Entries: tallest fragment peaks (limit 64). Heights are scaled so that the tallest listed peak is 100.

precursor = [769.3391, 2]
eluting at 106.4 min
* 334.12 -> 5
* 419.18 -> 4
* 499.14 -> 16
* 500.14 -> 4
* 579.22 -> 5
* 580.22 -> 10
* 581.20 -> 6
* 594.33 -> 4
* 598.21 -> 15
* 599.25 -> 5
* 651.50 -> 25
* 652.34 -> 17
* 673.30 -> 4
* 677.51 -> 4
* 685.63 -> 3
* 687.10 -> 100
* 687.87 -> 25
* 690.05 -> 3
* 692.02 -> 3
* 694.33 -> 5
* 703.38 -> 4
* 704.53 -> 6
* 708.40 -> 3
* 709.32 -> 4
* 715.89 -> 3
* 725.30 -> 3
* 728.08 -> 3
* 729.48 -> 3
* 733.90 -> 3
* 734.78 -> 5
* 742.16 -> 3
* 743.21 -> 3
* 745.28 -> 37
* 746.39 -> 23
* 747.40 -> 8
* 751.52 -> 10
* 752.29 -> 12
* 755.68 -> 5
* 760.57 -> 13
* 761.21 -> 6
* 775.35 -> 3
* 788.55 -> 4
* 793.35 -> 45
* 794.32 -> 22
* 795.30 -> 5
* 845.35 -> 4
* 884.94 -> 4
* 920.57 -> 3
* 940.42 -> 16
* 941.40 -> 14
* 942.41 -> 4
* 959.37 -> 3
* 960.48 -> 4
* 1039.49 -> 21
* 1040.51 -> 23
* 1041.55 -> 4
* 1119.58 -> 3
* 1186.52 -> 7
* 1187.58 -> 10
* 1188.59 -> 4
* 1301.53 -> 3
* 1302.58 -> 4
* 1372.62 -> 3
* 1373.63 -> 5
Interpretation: YAALC[+57.0215]DVFVM[+15.9949]DAF, secure
Elemental formula: C70H100N14O21S2; Calculated monoisotopic mass: 1536.6629 Da; Precursor error: +0.5 ppm; Matched intensity: 42%; Bonds covered: 9 of 12; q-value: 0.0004; Taxon: Escherichia coli; Stretches of unproven order: Y1-L4
Marked peaks: 334.12: y3-H2O+ | 419.18: b4+ | 499.14: y4+ | 500.14: y4+ isotope | 579.22: b5+ | 580.22: y5-H2O+ | 598.21: y5+ | 599.25: y5+ isotope | 694.33: b6+ | 745.28: y6+ | 746.39: y6+ isotope | 760.57: parent-H2O++ | 775.35: b7-H2O+ | 793.35: b7+ | 794.32: b7+ isotope | 940.42: b8+ | 959.37: y8+ | 1039.49: b9+ | 1119.58: y9+ | 1186.52: b10+ | 1301.53: b11+ | 1372.62: b12+

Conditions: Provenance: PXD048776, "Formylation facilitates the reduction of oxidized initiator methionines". Species of origin: Escherichia coli. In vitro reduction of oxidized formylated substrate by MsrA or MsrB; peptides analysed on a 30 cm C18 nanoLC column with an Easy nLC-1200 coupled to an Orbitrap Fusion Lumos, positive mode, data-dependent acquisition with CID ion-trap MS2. Sample details: method: C18 nanoLC, Orbitrap Fusion Lumos, positive mode, DDA CID. Cleavage enzyme: trypsin. Note that fragmentation was by CID. Expect fragment mass errors of up to 0.5 m/z.